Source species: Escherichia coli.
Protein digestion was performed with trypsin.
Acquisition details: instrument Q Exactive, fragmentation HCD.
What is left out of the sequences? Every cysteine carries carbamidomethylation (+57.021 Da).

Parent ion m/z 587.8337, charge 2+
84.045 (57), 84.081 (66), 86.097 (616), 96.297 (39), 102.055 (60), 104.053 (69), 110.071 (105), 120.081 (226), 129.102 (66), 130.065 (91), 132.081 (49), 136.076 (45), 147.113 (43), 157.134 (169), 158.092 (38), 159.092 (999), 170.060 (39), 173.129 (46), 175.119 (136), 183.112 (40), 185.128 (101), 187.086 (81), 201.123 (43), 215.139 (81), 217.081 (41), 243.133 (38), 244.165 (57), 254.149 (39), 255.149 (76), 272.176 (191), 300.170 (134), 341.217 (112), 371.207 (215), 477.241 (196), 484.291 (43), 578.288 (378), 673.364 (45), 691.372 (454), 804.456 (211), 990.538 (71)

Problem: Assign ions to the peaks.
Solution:
175.119: y1 +R
477.241: y5
578.288: y6 +T
691.372: y7 +L
804.456: y8 +L
990.538: y9 +W
185.128: b2 +AL
371.207: b3 +W
484.291: b4 +L
158.092: y1-NH3
673.364: y7-H2O
157.134: a2
215.139: int LT
272.176: int LW-CO
300.170: int LW
86.097: imm L/I
159.092: imm W

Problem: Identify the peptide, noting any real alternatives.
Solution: ALWLLTGSASR, probability 0.99

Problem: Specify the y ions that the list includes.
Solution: y1, y5, y6, y7, y8 and y9.

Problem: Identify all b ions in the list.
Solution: b2, b3 and b4.

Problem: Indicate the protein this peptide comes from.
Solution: tRNA-modifying protein YgfZ (ygfZ, Q8XD41), residues 247 to 257.

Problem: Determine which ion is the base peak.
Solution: Ion imm W is the peak at m/z 159.092: the immonium ion of tryptophan.